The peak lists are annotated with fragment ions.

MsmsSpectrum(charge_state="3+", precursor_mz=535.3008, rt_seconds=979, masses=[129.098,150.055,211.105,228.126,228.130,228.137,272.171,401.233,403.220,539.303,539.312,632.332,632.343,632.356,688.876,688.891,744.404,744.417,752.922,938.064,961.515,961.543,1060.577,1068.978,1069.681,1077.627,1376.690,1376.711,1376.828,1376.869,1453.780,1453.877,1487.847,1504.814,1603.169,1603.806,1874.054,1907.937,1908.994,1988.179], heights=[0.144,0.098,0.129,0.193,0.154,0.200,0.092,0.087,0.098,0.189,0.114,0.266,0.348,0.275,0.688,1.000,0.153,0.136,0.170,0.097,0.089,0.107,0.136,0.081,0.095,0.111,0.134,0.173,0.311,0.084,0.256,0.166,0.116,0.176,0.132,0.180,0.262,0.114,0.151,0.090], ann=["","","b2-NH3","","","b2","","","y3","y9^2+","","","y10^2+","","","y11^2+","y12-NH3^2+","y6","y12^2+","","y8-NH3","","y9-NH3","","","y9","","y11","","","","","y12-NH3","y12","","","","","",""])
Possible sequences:
1) VQLWVSFGRKPMR: very high, 99%
PTMs: none
Molecular formula: C74H118N22O16S
Mass error: -0.7 ppm
Share of listed intensity explained: 42%
Backbone bonds with an ion: 6 of 12
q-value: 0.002
Source protein: Sortilin-related receptor (SORL1, Q92673)
Location: 324-336
Organism: Homo sapiens
Precursor neutral mass: 1602.881 Da

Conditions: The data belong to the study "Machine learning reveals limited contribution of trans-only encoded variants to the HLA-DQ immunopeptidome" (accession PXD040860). Sample from Homo sapiens. Experimental condition: run type: fraction series; strain: IHW09060; material: HLA-homozygous B lymphoblastoid cells; medium: RPMI with 15% fetal bovine serum and sodium pyruvate; extract: HLA-DQ-bound peptides (SPVL3 antibody affinity eluate); fraction: RP-HPLC fraction 22. The spectra come from peptides that were not subjected to protease digestion. Mass spectrometer used: TripleTOF 5600.